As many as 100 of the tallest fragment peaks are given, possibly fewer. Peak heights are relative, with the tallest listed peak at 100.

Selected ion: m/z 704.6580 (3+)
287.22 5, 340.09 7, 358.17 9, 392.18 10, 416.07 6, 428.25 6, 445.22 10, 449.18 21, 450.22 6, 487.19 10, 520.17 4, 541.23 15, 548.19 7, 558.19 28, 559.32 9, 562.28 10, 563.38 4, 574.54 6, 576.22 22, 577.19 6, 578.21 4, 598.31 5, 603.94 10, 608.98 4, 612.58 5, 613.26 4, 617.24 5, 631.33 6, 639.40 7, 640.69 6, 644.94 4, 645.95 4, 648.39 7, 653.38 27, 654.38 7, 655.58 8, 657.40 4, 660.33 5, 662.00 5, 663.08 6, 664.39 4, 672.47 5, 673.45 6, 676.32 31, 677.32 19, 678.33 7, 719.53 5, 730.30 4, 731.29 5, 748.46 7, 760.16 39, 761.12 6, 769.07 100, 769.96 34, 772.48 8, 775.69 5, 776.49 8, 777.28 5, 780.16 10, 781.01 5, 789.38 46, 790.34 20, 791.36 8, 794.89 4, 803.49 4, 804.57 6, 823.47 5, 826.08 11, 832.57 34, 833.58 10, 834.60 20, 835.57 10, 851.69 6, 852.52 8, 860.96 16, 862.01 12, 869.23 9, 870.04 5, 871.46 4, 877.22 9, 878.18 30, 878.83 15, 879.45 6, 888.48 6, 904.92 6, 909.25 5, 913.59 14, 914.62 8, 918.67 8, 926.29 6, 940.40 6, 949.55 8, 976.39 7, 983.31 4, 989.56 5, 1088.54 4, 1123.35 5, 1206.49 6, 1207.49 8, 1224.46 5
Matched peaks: 392.18 [y3 +MNK]; 449.18 [y4 +G]; 562.28 [y5 +L]; 676.32 [y6 +N]; 789.38 [y7 +L]; 888.48 [y8 +V]; 989.56 [y9 +T]; 769.07 [y14++]; 834.60 [y15++ +M]; 878.18 [y16++ +S]; 913.59 [y17++ +A]; 287.22 [b4]; 358.17 [b5 +A]; 445.22 [b6 +S]; 576.22 [b7 +M]; 730.30 [b9 +PG]; 1123.35 [b12 +M[+15.9949]MD]; 1224.46 [b13 +T]; 832.57 [b17++]; 860.96 [b18++ +G]; 871.46 [y8-NH3]; 558.19 [b7-H2O]; 603.94 [b13-H2O++]; 653.38 [b14-H2O++]; 450.22 [y4 13C]; 559.32 [b7-H2O 13C]; 563.38 [y5 13C]; 577.19 [b7 13C]; 790.34 [y7 13C]
Hits:
* SGAAASMPGM[+15.9949]MDTVLNLGMNK | 75%
* SGAAASMPGMM[+15.9949]DTVLNLGMNK | 20%
Source protein: pyruvate, phosphate dikinase (TCDM_00696, V5BBD4); Position in protein: 98-118; Taxon: Trypanosoma cruzi

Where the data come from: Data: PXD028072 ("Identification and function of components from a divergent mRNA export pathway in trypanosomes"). Taxon: Trypanosoma cruzi Dm28c. Digestion was done with trypsin. These spectra were measured on LTQ Orbitrap XL ETD. Fragments were measured at unit resolution, so match them within 0.5 m/z.